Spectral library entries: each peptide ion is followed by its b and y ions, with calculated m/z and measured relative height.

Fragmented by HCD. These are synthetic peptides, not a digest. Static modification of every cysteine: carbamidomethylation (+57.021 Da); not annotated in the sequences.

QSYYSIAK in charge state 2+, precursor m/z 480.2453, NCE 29
147.113 390 y1
216.098 62 b2
218.150 607 y2
291.168 13 y5++
331.234 155 y3
372.700 168 y6++
418.266 999 y4
581.329 820 y5
744.393 457 y6
813.378 42 b7
831.425 233 y7

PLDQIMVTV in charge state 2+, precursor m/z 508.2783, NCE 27
118.086 341 y1
211.144 136 b2
219.134 999 y2
326.171 86 b3
454.230 369 b4
567.314 634 b5
698.354 745 b6
797.423 357 b7

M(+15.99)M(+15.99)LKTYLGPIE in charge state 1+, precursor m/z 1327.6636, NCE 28
295.078 487 b2
358.197 91 y3
408.162 522 b3
415.219 122 y4
528.303 94 y5
536.257 294 b4
637.305 402 b5
691.366 103 y6
792.414 89 y7
800.368 502 b6
913.452 999 b7
920.509 261 y8
970.474 482 b8
1033.593 222 y9
1180.610 271 b10
1180.628 271 y10

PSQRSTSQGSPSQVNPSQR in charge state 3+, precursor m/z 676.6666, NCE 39
175.119 174 y1
185.092 217 b2
244.135 99 y4++
301.156 23 y5++
303.178 47 y2
313.151 280 b3
329.169 46 b6++
372.685 27 b7++
390.210 99 y3
436.715 98 b8++
465.225 110 b9++
469.252 111 b4
487.262 999 y4
506.762 148 y9++
508.741 101 b10++
556.284 39 b5
557.268 35 b11++
600.784 51 b12++
601.305 890 y5
657.331 76 b6
664.813 30 b13++
700.374 700 y6
714.347 45 b14++
744.363 152 b7
828.432 333 y7
872.422 173 b8
915.464 556 y8
922.454 31 y17++
929.444 228 b9
965.970 133 y18++
1012.517 841 y9
1016.476 524 b10
1099.549 51 y10
1156.571 104 y11
1200.560 44 b12
1328.619 30 b13

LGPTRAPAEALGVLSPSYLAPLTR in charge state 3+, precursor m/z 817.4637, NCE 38
171.113 54 b2
175.119 149 y1
243.655 10 y4++
268.166 12 b3
276.167 37 y2
298.679 4 b6++
347.206 10 b7++
382.724 35 b8++
389.251 17 y3
447.246 240 b9++
460.764 21 y8++
482.764 621 b10++
486.303 527 y4
509.290 101 y9++
525.314 164 b5
539.306 99 b11++
552.806 13 y10++
557.341 396 y5
567.817 372 b12++
596.352 74 b6
617.351 34 b13++
670.425 274 y6
693.404 4 b7
717.409 7 b15++
764.441 50 b8
833.488 181 y7
879.493 6 y17++
893.484 215 b9
920.520 224 y8
947.525 18 b19++
963.538 4 y19++
964.521 372 b10
1017.573 999 y9
1077.605 86 b11
1104.605 599 y10
1134.627 428 b12
1217.689 276 y11
1233.695 134 b13
1316.757 22 y12
1346.779 38 b14
1373.779 75 y13
1433.811 37 b15

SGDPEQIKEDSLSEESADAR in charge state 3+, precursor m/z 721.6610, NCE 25
145.061 110 b2
175.119 81 y1
246.156 464 y2
260.088 354 b3
260.130 41 y5++
324.651 31 y6++
361.183 97 y3
389.172 107 y7++
432.220 204 y4
432.688 183 y8++
486.183 73 b5
489.230 59 y9++
519.252 657 y5
550.249 42 b10++
593.765 172 b11++
614.242 119 b6
648.295 664 y6
650.307 162 b12++
693.823 195 b13++
718.829 233 y13++
727.326 344 b7
758.344 99 b14++
775.371 101 y14++
777.337 459 y7
822.865 94 b15++
839.400 111 y15++
864.369 999 y8
866.381 118 b16++
903.921 67 y16++
952.448 478 y17++
977.453 74 y9
984.463 52 b9
1009.961 86 y18++
1038.472 72 y19++
1064.485 84 y10
1099.490 60 b10
1186.522 175 b11
1299.606 93 b12
1386.638 44 b13

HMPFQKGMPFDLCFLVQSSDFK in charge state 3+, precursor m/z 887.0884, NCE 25
147.113 82 y1
269.107 999 b2
294.181 122 y2
479.225 76 b8++
496.240 35 y4
583.272 124 y5
601.286 75 b10++
641.286 50 b5
658.799 90 b11++
711.331 146 y6
715.341 84 b12++
795.357 84 b13++
810.399 181 y7
826.403 34 b7
851.911 131 y14++
868.891 56 b14++
923.483 134 y8
925.433 91 b15++
957.443 130 b8
974.967 52 b16++
1070.552 141 y9
1183.542 53 b20++
1196.079 905 y20++
1230.582 143 y10
1261.599 65 y21++
1343.666 67 y11
1702.815 57 y14

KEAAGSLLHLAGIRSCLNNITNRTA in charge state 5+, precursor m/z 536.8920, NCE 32
191.103 10 y2
258.145 21 b2
281.651 26 y5++
329.182 22 b3
347.204 22 y3
400.219 17 b4
454.253 151 b9++
457.241 14 b5
461.247 222 y4
508.778 9 y9++
510.795 96 b10++
544.273 34 b6
546.314 73 b11++
555.635 165 b16+++
562.294 999 y5
593.330 62 b17+++
631.344 289 b18+++
657.357 46 b7
669.358 201 b19+++
675.365 51 y18+++
675.378 51 y6
709.417 13 b14++
770.441 83 b8
789.421 19 y7
795.412 12 y14++
832.949 18 b16++
889.491 27 b17++
907.500 16 b9
946.512 91 b18++
1003.534 13 b19++

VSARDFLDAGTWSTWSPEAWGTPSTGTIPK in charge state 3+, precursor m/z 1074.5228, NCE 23
147.113 28 y1
244.166 767 y2
357.250 99 y3
400.729 26 y8++
414.246 12 b4
458.297 17 y4
515.319 77 y5
529.273 40 b5
567.283 33 b11++
572.803 39 y11++
608.322 21 y12++
616.366 57 y6
660.323 62 b12++
676.341 37 b6
703.839 111 b13++
721.370 984 y14++
754.362 62 b14++
764.886 331 y15++
789.425 150 b7
800.451 910 y8
847.402 115 b15++
857.925 70 y16++
890.918 280 b16++
901.499 234 y9
904.452 162 b8
908.449 35 y17++
951.965 36 y18++
958.520 999 y10
975.489 185 b9
1003.966 70 b18++
1032.511 67 b10
1039.484 171 b19++
1045.005 32 y19++
1124.039 132 y21++
1133.559 312 b11
1144.600 478 y11
1211.559 52 b22++
1215.637 169 y12
1319.638 149 b12
1344.679 55 y13
1347.148 25 y25++
1406.670 132 b13
1441.732 695 y14
1489.701 69 b28++
1507.718 129 b14
1528.764 306 y15
1693.797 108 b15
1714.844 40 y16
1780.829 160 b16